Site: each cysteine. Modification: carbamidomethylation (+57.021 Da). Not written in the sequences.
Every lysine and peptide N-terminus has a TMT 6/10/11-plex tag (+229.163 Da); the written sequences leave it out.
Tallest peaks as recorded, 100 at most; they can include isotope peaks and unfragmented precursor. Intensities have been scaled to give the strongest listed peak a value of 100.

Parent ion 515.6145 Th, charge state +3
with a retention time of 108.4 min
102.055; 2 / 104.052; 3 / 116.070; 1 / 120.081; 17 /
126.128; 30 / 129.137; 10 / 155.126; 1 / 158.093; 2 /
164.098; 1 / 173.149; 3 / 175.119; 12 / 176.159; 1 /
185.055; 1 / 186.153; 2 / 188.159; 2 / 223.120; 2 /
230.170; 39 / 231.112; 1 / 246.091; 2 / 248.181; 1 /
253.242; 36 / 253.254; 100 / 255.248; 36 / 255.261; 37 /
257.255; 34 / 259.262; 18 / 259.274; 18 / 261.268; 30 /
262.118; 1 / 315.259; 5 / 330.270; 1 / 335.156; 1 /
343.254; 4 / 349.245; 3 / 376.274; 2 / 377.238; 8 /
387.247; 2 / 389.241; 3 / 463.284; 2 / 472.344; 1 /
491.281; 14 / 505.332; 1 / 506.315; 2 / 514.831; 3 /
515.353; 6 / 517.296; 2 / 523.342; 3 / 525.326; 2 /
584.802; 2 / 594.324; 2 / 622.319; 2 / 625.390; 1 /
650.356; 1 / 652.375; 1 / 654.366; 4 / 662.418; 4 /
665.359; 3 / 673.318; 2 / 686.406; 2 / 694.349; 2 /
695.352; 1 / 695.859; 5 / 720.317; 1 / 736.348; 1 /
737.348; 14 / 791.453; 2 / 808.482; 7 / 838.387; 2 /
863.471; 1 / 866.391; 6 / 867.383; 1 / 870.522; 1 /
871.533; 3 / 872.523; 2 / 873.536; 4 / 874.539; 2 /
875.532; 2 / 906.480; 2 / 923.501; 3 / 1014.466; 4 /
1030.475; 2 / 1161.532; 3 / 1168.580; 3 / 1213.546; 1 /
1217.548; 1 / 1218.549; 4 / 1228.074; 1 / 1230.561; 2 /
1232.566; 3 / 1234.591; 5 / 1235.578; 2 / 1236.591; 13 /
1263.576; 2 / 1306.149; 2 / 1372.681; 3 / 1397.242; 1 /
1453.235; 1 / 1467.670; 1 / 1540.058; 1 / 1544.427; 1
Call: FNMDEFKR, 0.99
Monoisotopic mass: 1543.8223 Da; Mass error: -0.4 ppm; Intensity explained: 28%; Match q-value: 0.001; Organism: Mytilus galloprovincialis; Measured neutral mass: 1543.822 Da
Peak annotations:
* 230.170 = intact tag
* 126.128 = reporter
* 120.081 = immonium F
* 491.281 = b2
* 737.348 = b4
* 175.119 = y1
* 129.137 = reporter
* 377.238 = b1
* 808.482 = y4
* 866.391 = b5
* 662.418 = y3-NH3
* 104.052 = immonium M
* 349.245 = a1
* 791.453 = y4-NH3
* 584.802 = y7++
* 463.284 = a2
* 158.093 = y1-NH3
* 622.319 = b3
* 594.324 = a3
* 906.480 = y5-NH3
* 102.055 = immonium E
* 720.317 = b4-NH3

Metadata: Sample species: Mytilus galloprovincialis. The sample: material: oocytes; multiplexed conditions: seawater control, DMSO 1.5 M, ethylene glycol 1.5 M, each cryoprotectant with flash freezing or monitored slow freezing; fraction: 7. enzyme=trypsin. Spectrometer: LTQ Orbitrap Elite.